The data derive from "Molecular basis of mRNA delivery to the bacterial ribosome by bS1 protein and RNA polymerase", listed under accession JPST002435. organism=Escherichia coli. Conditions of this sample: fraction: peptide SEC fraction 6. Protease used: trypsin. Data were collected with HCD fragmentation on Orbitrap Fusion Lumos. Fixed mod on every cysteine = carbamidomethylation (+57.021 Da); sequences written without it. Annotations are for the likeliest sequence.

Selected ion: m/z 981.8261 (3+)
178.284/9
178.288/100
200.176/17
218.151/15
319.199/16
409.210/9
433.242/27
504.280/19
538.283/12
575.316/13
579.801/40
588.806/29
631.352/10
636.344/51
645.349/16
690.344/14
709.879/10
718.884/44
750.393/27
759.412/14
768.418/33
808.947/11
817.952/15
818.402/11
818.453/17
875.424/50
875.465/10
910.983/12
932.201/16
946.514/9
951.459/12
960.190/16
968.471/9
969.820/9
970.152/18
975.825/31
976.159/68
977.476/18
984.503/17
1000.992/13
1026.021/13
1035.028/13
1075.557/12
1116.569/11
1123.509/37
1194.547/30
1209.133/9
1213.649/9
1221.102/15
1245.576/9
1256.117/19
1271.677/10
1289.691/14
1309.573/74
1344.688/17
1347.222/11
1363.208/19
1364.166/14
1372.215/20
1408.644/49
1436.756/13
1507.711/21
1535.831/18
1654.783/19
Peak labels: 218.151 [y2], 319.199 [y3], 433.242 [y4], 504.280 [y5], 538.283 [b10++], 575.316 [y6], 579.801 [b11-H2O++], 588.806 [b11++], 636.344 [b6], 645.349 [b12++], 690.344 [y7], 709.879 [b13-H2O++], 718.884 [b13++], 750.393 [b7], 759.412 [b14-H2O++], 768.418 [b14++], 808.947 [b15-H2O++], 817.952 [b15++], 818.402 [y8], 818.453 [b15++ isotope], 875.424 [y9], 875.465 [b16++], 910.983 [b17++], 946.514 [b9], 975.825 [precursor-H2O+++], 976.159 [precursor-NH3+++], 984.503 [b18++], 1026.021 [b19-H2O++], 1035.028 [b19++], 1075.557 [b10], 1123.509 [y11], 1194.547 [y12], 1245.576 [y13-CH4SO], 1256.117 [b24++], 1271.677 [b12-H2O], 1289.691 [b12], 1309.573 [y13], 1408.644 [y14], 1436.756 [b13], 1507.711 [y15], 1535.831 [b14], 1654.783 [y16]
Top candidate: QVHASINPVETLFVVDAM(ox)TGQDAANTAK
Confidence: 98%
Modified residues: oxidation on M18
Formula: C126H203N35O44S
Calculated mass: 2942.4444 Da
Precursor error: +4.1 ppm
Matched intensity: 72%
Bond coverage: 20 of 27